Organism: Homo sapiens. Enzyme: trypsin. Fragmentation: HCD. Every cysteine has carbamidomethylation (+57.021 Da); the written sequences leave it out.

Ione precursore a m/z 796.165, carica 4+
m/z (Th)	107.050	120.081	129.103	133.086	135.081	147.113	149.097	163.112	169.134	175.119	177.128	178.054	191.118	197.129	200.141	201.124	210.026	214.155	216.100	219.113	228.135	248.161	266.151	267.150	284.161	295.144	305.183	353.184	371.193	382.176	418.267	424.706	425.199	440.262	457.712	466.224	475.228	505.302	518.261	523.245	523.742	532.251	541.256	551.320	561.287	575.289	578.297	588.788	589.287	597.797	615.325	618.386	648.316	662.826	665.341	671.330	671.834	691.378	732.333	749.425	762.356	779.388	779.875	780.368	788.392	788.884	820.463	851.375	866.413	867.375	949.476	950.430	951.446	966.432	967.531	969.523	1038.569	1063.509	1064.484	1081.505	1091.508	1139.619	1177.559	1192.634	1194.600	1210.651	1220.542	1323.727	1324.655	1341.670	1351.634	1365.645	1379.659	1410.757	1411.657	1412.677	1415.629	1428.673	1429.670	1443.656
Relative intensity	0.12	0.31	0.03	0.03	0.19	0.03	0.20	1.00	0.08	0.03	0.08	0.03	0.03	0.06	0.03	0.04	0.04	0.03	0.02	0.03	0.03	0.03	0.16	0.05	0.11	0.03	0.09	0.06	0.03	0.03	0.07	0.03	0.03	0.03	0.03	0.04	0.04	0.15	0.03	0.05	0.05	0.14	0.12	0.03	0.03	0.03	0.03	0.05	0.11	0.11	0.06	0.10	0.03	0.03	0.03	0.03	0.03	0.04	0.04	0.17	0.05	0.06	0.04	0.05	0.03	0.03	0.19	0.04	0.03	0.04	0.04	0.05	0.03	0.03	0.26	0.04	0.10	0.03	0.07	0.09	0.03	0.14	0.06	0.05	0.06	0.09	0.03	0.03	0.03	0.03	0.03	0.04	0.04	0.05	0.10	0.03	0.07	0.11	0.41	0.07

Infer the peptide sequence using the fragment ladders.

From precursor m/z 796.165 and charge 4+, the neutral mass comes to 3180.631 Da.

y ions in order from the C-terminus, measured from water plus a proton (19.018):
y1 147.113: +128.095 = K
y2 248.161: +101.048 = T
y3 305.183: +57.022 = G
y4 418.267: +113.084 = L/I
y5 505.302: +87.035 = S
y6 618.386: +113.084 = L/I
y7 749.425: +131.039 = M
y8 820.463: +71.038 = A
y9 967.531: +147.068 = F
y10 1038.569: +71.038 = A
y11 1139.619: +101.050 = T
y12 1210.651: +71.032 = A
y13 1323.727: +113.076 = L/I
y14 1410.757: +87.030 = S
Subtract the last y ion from the whole peptide (MH+): 1770.88 = a stretch of undetermined residues

b series, N-terminal end first, starting from the mass of a proton (1.007):
b? 578.297: +577.290 = a stretch of undetermined residues
b? 665.341: +87.044 = S
b? 779.388: +114.047 = N
b? 866.413: +87.025 = S
b? 1081.505: +215.092 = tentatively N + T, or Q + S, order unknown
b? 1194.600: +113.095 = L/I
b? 1341.670: +147.070 = F

b 1341.670 plus y 1410.757 differs from the neutral mass plus two protons by 430.22 = a stretch of undetermined residues

The steps fix (577.290 Da)SNS(215.092 Da)LF(430.22 Da)SLATAFAMLSLGTK, where a mass stands for residues that they leave open. Any L could be I.

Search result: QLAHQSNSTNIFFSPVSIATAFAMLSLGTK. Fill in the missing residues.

Gap 577.290 -> QLAHQ (577.297)
Gap 215.092 -> TN (215.091)
Gap 430.22 -> FSPV (430.222)
The peptide's calculated mass is 3180.628 Da.

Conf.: 99%
Assignments: 120.081: immonium F; 129.103: y1-H2O; 147.113: y1; 169.134: internal PV-CO; 191.118: internal AF-CO; 197.129: internal PV; 200.141: internal NI-CO; 201.124: y4-NH3++; 214.155: a2; 216.100: internal QS; 219.113: internal AF; 228.135: internal NI; 248.161: y2; 266.151: internal SPV-H2O; 267.150: internal FF-CO; 284.161: internal SPV; 295.144: internal FF; 305.183: y3; 371.193: internal SPVS; 382.176: internal FFS; 418.267: y4; 424.706: b8-H2O++; 425.199: b8-NH3++; 475.228: b9-H2O++; 505.302: y5; 532.251: b10-H2O++; 541.256: b10++; 561.287: b5-NH3; 578.297: b5; 588.788: b11-H2O++; 589.287: b11-NH3++; 597.797: b11++; 618.386: y6; 648.316: b6-NH3; 662.826: b12-NH3++; 665.341: b6; 671.330: b12++; 671.834: b12++ isotope; 749.425: y7; 762.356: b7-NH3; 779.388: b7; 779.875: b14-NH3++; 788.392: b14++; 820.463: y8; 866.413: b8; 950.430: b9-NH3; 967.531: y9; 1038.569: y10; 1063.509: b10-H2O; 1064.484: b10-NH3; 1081.505: b10; 1139.619: y11; 1177.559: b11-NH3; 1192.634: y12-H2O; 1194.600: b11; 1210.651: y12; 1323.727: y13; 1341.670: b12; 1410.757: y14